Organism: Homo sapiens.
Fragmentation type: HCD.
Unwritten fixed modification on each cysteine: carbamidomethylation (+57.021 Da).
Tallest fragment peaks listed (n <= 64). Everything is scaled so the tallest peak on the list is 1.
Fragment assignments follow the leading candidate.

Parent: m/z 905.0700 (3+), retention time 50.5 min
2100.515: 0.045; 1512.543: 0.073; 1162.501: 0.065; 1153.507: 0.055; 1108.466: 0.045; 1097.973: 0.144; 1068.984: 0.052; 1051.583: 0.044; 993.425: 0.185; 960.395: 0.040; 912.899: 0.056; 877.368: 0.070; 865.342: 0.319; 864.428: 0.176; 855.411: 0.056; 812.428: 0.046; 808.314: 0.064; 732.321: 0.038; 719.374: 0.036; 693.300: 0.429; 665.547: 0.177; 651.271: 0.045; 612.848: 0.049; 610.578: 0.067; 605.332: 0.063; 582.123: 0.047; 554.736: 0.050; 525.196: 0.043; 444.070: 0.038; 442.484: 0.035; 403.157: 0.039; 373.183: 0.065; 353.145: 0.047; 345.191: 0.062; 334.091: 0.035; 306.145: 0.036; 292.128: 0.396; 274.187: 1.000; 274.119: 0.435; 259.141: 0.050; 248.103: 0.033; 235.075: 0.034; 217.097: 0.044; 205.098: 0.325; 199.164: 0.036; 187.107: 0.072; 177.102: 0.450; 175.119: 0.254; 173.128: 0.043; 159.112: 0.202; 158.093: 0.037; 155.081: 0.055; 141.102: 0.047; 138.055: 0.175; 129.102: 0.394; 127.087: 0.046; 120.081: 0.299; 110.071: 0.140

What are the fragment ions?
{"175.119": "y(1)", "274.187": "y(2)", "693.300": "y(6)", "808.314": "y(7)", "865.342": "y(8)", "993.425": "y(9)", "1108.466": "y(10)", "554.736": "y(10)(2+)", "1512.543": "y(13)", "877.368": "y(15)(2+)", "912.899": "y(16)(2+)", "1068.984": "y(19)(2+)", "205.098": "b(2)", "292.128": "b(3)", "158.093": "y(1)-NH3", "1153.507": "y(21)-NH3(2+)", "274.119": "b(3)-H2O", "373.183": "b(4)-H2O", "177.102": "a(2)", "127.087": "int. GP-CO", "155.081": "int. GP", "159.112": "int. SV-CO", "187.107": "int. SV", "120.081": "imm. F"}

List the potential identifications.
1. GFSVEGPSQAKIECDDKGDGSCDVR - 0.99

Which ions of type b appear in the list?
b2 and b3.